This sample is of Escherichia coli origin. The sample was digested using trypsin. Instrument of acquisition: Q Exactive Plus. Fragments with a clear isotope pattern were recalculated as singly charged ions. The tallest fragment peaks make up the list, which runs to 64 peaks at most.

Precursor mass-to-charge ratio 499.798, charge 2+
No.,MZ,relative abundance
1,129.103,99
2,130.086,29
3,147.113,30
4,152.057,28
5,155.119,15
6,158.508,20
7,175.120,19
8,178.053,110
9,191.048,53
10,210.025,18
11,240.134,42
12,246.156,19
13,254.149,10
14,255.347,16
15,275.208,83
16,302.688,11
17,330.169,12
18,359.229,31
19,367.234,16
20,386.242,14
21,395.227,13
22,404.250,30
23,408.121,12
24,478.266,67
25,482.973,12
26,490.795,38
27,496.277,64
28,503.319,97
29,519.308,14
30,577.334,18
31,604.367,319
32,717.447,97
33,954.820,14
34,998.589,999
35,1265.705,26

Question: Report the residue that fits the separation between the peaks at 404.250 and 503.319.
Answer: The spacing of 99.069 matches valine (V), whose residue mass is 99.068.

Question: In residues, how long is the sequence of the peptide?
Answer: Residues: 9.

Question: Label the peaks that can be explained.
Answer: 129.103: y1-H2O+ | 130.086: y1-NH3+ | 147.113: y1+ | 254.149: a3+ | 275.208: y2+ | 302.688: y5++ | 359.229: y6++ | 367.234: a4+ | 386.242: y3-H2O+ | 395.227: b4+ | 404.250: y3+ | 478.266: b5-H2O+ | 490.795: p-H2O++ | 496.277: b5+ | 503.319: y4+ | 577.334: b6-H2O+ | 604.367: y5+ | 717.447: y6+ | 998.589: p+

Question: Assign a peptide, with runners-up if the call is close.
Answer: (pyro)-QGLLTVEKK [0.99]

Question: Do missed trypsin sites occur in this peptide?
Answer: Number missed: 1, directly after K8.